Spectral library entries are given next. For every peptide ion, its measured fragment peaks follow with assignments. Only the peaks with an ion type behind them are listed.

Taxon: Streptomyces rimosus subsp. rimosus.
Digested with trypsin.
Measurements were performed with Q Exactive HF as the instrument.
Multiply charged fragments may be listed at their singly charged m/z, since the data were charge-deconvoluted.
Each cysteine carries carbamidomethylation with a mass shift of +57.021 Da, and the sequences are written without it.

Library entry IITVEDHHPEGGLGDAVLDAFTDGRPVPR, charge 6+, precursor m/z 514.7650
```text
215.140 7.98 (internal IT)
227.176 10.26 (b2)
228.136 5.48 (internal GGL)
229.118 6.56 (internal VE)
244.095 5.91 (internal EGG)
255.147 13.47 (y2-NH3)
272.173 30.72 (y2)
284.127 5.18 (internal PEG)
286.142 5.20 (internal LGD)
310.215 4.57 (b3-H2O)
468.296 19.76 (y4)
643.312 20.36 (b12(2+))
664.397 4.42 (y6-NH3)
672.361 24.90 (y12(2+))
681.420 46.81 (y6)
779.419 10.07 (y7-NH3)
880.471 6.53 (y8-NH3)
897.500 14.69 (y8)
1044.561 29.42 (y9)
1115.600 63.88 (y10)
1230.627 100.00 (y11)
1398.720 5.47 (b13)
1455.744 10.97 (b14)
1570.755 61.81 (b15)
1641.805 11.96 (b16)
```
P(correct): 0.99

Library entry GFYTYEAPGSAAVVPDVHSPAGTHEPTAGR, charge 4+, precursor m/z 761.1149
```text
247.108 4.05 (internal YT-H2O)
265.119 12.25 (internal YT)
293.114 5.22 (internal YE)
313.152 6.97 (internal APGS)
341.221 4.35 (internal AAVV)
364.152 3.19 (internal YEA)
368.160 5.75 (b3)
384.189 14.53 (internal PGSAA)
394.164 4.97 (internal TYE)
449.218 4.50 (internal PDVH)
451.199 7.95 (b4-H2O)
469.210 5.92 (b4)
483.259 15.27 (internal PGSAAV)
501.279 18.19 (y5)
536.246 7.12 (internal PDVHS)
614.261 3.15 (b5-H2O)
630.323 3.95 (y6)
767.380 4.27 (y7)
925.450 4.58 (y9)
1093.541 56.54 (y11)
1162.566 2.70 (y12-H2O)
1180.574 33.67 (y12)
1299.622 3.68 (y13-H2O)
1317.633 18.97 (y13)
1398.693 5.09 (y14-H2O)
1416.698 19.76 (y14)
1610.768 14.26 (y16-H2O)
1628.780 100.00 (y16)
1709.836 6.16 (y17-H2O)
1727.849 32.35 (y17)
1826.917 14.32 (y18)
1897.955 15.91 (y19)
1968.992 7.47 (y20)
2113.050 9.68 (y22)
2192.094 5.04 (y23-H2O)
2210.099 31.37 (y23)
```
P(correct): 0.99

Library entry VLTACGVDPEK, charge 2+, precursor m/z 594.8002
```text
84.045 7.85 (immonium E-H2O)
84.082 16.41 (immonium K-NH3)
86.097 88.82 (immonium L/I)
102.055 7.29 (immonium E)
129.103 21.44 (y1-H2O)
130.087 13.23 (y1-NH3)
133.044 14.63 (immonium C(cam))
145.097 13.64 (internal TA-CO)
147.113 29.15 (y1)
155.082 6.75 (internal TA-H2O)
173.093 13.24 (internal TA)
185.165 97.88 (a2)
187.144 6.04 (internal LT-CO)
197.129 5.16 (internal LT-H2O)
213.160 45.62 (b2)
215.140 9.25 (internal LT)
227.104 11.91 (internal PE)
232.076 5.79 (internal AC)
276.157 5.05 (y2)
296.198 6.80 (b3-H2O)
314.207 10.87 (b3)
317.128 5.37 (internal CGV)
373.209 100.00 (y3)
402.681 5.17 (y7(2+))
432.156 15.15 (internal CGVD)
488.236 15.15 (y4)
644.327 30.46 (y6)
804.357 40.21 (y7)
875.396 37.76 (y8)
976.443 74.00 (y9)
1089.524 5.78 (y10)
```
P(correct): 0.99

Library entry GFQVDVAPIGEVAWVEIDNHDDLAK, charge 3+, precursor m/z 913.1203
```text
200.140 11.10 (y2-H2O)
205.098 40.99 (b2)
211.144 16.52 (internal PI)
215.103 11.55 (internal VD)
228.135 7.61 (internal QV)
268.167 17.69 (internal VAP)
276.135 14.84 (internal FQ)
286.140 16.47 (internal DVA)
314.171 9.52 (internal VDV)
333.156 74.71 (b3)
343.162 18.70 (internal QVD)
357.176 10.18 (internal GEVA)
397.209 56.74 (internal PIGE)
432.225 12.96 (b4)
446.262 9.00 (y4)
496.281 30.88 (internal PIGEV)
529.236 7.71 (b5-H2O)
547.252 12.51 (b5)
561.290 10.52 (y5)
567.316 45.80 (internal PIGEVA)
646.320 9.40 (b6)
698.347 19.89 (y6)
717.359 8.95 (b7)
812.392 35.62 (y7)
927.417 34.72 (y8)
1040.503 32.13 (y9)
1151.536 24.95 (y10-H2O)
1169.547 79.98 (y10)
1250.597 9.79 (y11-H2O)
1268.614 82.47 (y11)
1437.673 8.62 (y12-NH3)
1454.694 95.46 (y12)
1507.715 13.78 (y13-H2O)
1525.731 100.00 (y13)
1624.800 34.42 (y14)
1810.865 52.39 (y16)
1923.954 8.86 (y17)
2002.997 15.76 (y18-H2O)
2021.001 76.03 (y18)
2092.038 33.91 (y19)
```
P(correct): 0.99